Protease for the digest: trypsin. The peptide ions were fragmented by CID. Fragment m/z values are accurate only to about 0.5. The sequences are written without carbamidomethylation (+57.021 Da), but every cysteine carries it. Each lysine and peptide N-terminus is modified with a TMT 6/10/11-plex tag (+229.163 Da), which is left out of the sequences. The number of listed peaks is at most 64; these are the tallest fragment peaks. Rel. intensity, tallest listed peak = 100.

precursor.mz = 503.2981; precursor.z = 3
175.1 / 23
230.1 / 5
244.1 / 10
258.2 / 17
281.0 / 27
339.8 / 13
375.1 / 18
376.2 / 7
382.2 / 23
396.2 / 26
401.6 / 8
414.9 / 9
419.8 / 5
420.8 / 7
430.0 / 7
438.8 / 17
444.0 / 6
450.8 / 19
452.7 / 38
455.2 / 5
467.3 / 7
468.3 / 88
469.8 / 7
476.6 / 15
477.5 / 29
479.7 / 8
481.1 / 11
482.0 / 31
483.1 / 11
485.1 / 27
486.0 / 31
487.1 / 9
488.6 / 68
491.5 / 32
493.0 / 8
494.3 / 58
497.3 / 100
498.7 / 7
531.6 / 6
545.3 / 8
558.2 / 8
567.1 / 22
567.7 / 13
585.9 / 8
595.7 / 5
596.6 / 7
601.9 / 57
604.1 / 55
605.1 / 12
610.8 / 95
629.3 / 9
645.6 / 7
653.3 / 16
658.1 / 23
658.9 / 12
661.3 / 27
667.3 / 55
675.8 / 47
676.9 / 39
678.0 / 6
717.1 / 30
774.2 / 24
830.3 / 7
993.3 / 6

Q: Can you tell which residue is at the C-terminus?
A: Arginine, symbol R.

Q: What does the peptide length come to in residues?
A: Its length is 10 residues.

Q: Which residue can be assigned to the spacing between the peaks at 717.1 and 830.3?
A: Delta = 113.2; match: leucine or isoleucine (L/I) (residue mass 113.1).

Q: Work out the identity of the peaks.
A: 175.1 = y1+ +R; 375.1 = y3+ +SI; 604.1 = y5+ +TQ; 717.1 = y6+ +L; 830.3 = y7+ +L; 993.3 = y8+ +Y; 258.2 = b2++ +RE; 339.8 = b3++ +Y; 396.2 = b4++ +L; 452.7 = b5++ +L; 567.1 = b7++ +TQ; 610.8 = b8++ +S; 667.3 = b9++ +I; 485.1 = y4-H2O+; 774.2 = b4-NH3+; 494.3 = b6-H2O++; 558.2 = b7-H2O++; 601.9 = b8-H2O++; 658.1 = b9-H2O++; 605.1 = y5+ isotope

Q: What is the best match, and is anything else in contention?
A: REYLLTQSIR
How sure: 0.99

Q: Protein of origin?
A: Protocadherin Fat 4 (Fat4, Q2PZL6), residues 4227 to 4236.

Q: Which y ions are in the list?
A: y1, y3, y5, y6, y7 and y8.

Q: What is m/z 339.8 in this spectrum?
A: Assignment for m/z 339.8: b3++, i.e. the first 3 residues (REY), charge 2+.

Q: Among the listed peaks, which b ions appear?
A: b2, b3, b4, b5, b7, b8 and b9.